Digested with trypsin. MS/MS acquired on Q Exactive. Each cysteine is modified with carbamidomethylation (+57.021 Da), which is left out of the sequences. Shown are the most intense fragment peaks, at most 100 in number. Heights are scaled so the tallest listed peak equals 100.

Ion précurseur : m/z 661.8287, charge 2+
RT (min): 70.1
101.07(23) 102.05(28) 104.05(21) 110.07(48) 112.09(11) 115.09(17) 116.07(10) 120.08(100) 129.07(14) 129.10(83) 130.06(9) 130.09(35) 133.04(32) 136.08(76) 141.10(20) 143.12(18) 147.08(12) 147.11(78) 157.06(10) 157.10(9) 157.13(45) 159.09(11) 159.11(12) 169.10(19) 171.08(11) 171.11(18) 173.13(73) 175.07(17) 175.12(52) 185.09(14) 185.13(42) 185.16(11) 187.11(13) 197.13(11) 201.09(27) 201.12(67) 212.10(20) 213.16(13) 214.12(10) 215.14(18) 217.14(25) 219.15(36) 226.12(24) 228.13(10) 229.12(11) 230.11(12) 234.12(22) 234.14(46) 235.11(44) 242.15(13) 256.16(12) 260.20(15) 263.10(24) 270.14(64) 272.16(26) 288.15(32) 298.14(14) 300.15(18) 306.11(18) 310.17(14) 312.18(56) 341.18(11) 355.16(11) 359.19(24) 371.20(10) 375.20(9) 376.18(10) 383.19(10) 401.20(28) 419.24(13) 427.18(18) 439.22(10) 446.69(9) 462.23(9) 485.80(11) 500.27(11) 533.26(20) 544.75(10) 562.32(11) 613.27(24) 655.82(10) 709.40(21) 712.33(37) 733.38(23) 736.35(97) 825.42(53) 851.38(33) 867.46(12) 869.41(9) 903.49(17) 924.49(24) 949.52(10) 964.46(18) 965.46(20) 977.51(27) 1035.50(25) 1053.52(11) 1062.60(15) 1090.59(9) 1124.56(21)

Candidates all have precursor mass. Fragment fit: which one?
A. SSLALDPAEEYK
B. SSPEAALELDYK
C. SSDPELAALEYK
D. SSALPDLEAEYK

A. Matched fragment ions of the b and y series: 10 for A, 3 for B, 4 for C and 6 for D.

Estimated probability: 0.99
Identified fragments: 102.05 [imm. E] | 129.10 [y(1)-18] | 130.09 [y(1)-17] | 136.08 [imm. Y] | 147.08 [a(2)] | 147.11 [y(1)] | 157.06 [b(2)-18] | 175.07 [b(2)] | 270.14 [b(3)-18] | 272.16 [SLA internal] | 288.15 [b(3)] | 298.14 [PAE internal] | 300.15 [ALD internal] | 310.17 [y(2)] | 341.18 [b(4)-18] | 359.19 [b(4)] | 427.18 [PAEE internal] | 439.22 [y(3)] | 736.35 [y(6)] | 851.38 [y(7)] | 964.46 [y(8)] | 965.46 [y(8) isotope] | 1035.50 [y(9)]